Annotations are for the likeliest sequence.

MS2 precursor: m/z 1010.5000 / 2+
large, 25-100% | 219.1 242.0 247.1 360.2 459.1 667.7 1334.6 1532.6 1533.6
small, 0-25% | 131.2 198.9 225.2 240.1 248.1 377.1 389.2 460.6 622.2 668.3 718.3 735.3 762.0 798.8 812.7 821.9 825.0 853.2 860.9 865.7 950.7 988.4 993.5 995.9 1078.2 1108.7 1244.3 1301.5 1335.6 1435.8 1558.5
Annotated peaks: 219.1 (a2), 247.1 (b2), 248.1 (y2), 360.2 (b3), 459.1 (y5), 622.2 (y6), 667.7 (y12(2+)), 668.3 (b6-H2O), 718.3 (y7-NH3 or y13(2+)), 735.3 (y7), 821.9 (y15-H2O(2+)), 993.5 (y9), 1334.6 (y12), 1335.6 (y12 13C), 1532.6 (y14), 1533.6 (y14 13C)
Top hit: VFLQPTPEDEEIYGPGTK [99%]
Mods: none; Mass error: +0.9 ppm; Intensity explained: 66%

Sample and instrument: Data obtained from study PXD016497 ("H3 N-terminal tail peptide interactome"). Source organism: Xenopus laevis. The sample: material: egg extract; extract: biotinylated H3.3 N-terminal tail peptide pull-down, streptavidin beads. The sample was digested using trypsin. MS/MS on Orbitrap Fusion, fragmentation by HCD. Expect fragment mass errors of up to 0.5 m/z.